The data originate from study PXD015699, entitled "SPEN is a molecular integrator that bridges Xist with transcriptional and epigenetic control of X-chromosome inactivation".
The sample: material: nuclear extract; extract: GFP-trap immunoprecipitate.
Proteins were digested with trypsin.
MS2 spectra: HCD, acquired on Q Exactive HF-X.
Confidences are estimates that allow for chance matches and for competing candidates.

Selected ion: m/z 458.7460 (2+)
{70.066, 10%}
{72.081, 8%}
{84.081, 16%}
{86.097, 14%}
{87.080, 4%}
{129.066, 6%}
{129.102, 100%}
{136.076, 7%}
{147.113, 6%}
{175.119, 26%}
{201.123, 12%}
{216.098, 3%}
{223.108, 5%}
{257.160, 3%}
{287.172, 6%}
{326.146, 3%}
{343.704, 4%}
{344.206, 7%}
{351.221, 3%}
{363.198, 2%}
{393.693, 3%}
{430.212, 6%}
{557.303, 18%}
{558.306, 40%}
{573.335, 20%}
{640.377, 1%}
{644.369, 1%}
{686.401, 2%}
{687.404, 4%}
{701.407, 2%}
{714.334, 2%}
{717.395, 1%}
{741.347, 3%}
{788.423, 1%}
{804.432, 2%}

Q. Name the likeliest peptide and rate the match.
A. AGSGAPLTSR
Confidence: very high

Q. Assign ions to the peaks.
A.
| m/z | ion |
|---|---|
| 175.119 | y1 |
| 363.198 | y3 |
| 573.335 | y5 |
| 287.172 | y5++ |
| 644.369 | y6 |
| 788.423 | y8 |
| 129.066 | b2 |
| 216.098 | b3 |
| 326.146 | b5-H2O |
| 70.066 | immonium P |
| 86.097 | immonium L/I |

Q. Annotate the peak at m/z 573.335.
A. m/z: 573.335 | Ion: y5 | Description: the last 5 residues (PLTSR), charge 1+